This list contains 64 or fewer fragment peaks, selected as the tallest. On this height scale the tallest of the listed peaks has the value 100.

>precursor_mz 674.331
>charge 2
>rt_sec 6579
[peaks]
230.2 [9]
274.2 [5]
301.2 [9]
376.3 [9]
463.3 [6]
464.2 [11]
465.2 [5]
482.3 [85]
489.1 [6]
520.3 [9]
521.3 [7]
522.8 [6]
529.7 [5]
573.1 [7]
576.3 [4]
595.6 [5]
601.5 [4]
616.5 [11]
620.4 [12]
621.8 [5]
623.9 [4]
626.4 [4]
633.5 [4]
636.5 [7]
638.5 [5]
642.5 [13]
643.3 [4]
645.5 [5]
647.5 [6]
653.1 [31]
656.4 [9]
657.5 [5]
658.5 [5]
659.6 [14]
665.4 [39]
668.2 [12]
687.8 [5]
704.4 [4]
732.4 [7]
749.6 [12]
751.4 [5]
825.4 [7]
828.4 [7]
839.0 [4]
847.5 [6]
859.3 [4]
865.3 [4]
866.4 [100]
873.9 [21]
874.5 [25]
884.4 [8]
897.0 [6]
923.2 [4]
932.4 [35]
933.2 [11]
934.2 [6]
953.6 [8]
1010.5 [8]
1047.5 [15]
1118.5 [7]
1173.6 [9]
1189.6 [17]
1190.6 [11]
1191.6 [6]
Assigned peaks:
mz,ion
482.3,y4
884.4,y8
1047.5,y9 +Y
301.2,b1 +(+229.16)-A
521.3,b3 +YG
620.4,b4 +V
751.4,b5 +M
866.4,b6 +D
1010.5,b8 +SG
1173.6,b9 +Y
464.2,b2 or y4-H2O
665.4,prec-H2O²⁺
Rank 1: (+229.16)-AYGVMDSGYR [99%]
Mods: a TMT 6/10/11-plex tag on the N-terminus; Elemental formula: C56[13C]4H91N14[15N]O18S; Monoisotopic mass: 1346.6492 Da; Explained intensity: 41%; Bond coverage: 8 of 9; Taxon: Rattus norvegicus; Neutral mass: 1346.647 Da; Order not shown by the fragments: S7-G8

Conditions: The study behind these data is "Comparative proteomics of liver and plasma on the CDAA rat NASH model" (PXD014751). This one is from Rattus norvegicus. Rats were fed a choline-deficient L-amino acid-defined (CDAA) diet with cholesterol to induce NASH or a choline-supplemented (CSAA) control diet, and liver and plasma were profiled by TMT proteomics at 12 weeks to find fibrosis-predictive plasma biomarkers. Healthy and diseased animals were distributed equally across TMT plexes, and the results were integrated with liver RNA-Seq and histology. Conditions of this sample: strain: Han Wistar (RjHan:WI); time: 12 weeks on diet; diet: CDAA and CSAA animals mixed in one TMT plex. Protease for the digest: trypsin. Instrument: Orbitrap Fusion Lumos (fragmentation by CID). MS2 resolution: low (0.5 m/z tolerance).